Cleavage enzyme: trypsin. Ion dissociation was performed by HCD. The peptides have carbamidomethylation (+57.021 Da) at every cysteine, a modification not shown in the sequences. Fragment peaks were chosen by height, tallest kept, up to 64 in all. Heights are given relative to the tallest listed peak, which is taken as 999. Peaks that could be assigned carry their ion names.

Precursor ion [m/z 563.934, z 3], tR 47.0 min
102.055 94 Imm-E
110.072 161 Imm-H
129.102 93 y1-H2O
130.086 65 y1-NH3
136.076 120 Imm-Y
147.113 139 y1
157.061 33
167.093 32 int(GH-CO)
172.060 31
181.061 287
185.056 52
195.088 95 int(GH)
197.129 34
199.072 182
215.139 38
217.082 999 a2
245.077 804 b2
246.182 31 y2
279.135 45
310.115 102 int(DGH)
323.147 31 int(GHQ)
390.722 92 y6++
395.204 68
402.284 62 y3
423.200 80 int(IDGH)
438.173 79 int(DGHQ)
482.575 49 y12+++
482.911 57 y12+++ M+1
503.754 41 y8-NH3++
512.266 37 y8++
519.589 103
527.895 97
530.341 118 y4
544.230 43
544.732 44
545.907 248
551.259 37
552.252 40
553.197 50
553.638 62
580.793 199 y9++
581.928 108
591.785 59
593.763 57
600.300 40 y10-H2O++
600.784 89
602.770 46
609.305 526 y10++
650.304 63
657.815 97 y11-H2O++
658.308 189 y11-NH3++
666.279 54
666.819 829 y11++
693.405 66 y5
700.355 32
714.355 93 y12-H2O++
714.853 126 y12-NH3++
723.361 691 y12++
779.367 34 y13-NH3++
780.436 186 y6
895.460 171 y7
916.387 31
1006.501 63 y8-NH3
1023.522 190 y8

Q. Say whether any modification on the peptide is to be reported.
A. No modification to report.

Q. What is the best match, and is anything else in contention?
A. DEIDGHQDSYQRVK (prob. 99%)